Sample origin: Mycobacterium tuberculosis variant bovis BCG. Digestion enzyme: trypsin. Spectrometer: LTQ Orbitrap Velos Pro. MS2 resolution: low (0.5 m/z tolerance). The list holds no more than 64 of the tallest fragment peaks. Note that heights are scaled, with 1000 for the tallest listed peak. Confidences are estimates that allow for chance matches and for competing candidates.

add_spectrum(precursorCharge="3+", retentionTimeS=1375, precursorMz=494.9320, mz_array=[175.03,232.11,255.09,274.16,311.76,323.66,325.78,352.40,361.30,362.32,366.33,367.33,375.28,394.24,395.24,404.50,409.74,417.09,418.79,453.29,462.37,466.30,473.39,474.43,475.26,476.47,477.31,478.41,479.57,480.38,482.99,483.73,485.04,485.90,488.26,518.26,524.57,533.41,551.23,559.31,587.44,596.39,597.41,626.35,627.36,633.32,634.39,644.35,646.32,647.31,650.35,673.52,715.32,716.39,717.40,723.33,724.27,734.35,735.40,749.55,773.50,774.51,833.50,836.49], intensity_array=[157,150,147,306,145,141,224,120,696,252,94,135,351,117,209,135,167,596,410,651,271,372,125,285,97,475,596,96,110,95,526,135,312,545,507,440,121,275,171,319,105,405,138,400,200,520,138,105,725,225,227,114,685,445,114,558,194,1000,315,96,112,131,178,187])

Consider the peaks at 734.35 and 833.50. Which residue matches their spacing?
The difference is 99.15, which corresponds to valine (V), residue mass 99.07.

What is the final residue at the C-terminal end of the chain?
Arginine (R)

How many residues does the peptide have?
It contains 13 residues.

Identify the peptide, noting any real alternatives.
HGKVEVVTDTIER [good, 90%]

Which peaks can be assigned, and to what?
* 734.35 = y6
* 417.09 = y3 or y7++
* 633.32 = y5
* 518.26 = y4
* 375.28 = b7++
* 735.40 = y6 isotope
* 474.43 = b9-H2O++
* 650.35 = b6
* 325.78 = b6++
* 833.50 = y7
* 551.23 = b5
* 175.03 = y1
* 634.39 = y5 isotope
* 394.24 = a4 or b11+++
* 673.52 = y12++
* 749.55 = b7
* 366.33 = b7-H2O++

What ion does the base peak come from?
The peak at m/z 734.35 is the ion y6, which here means the last 6 residues (TDTIER), charge 1+.

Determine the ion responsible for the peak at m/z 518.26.
The signal at m/z 518.26 is annotated y4: the last 4 residues (TIER), charge 1+.

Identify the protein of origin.
FAD-containing monooxygenase EthA (ethA, P9WNF9), residues 307 to 319.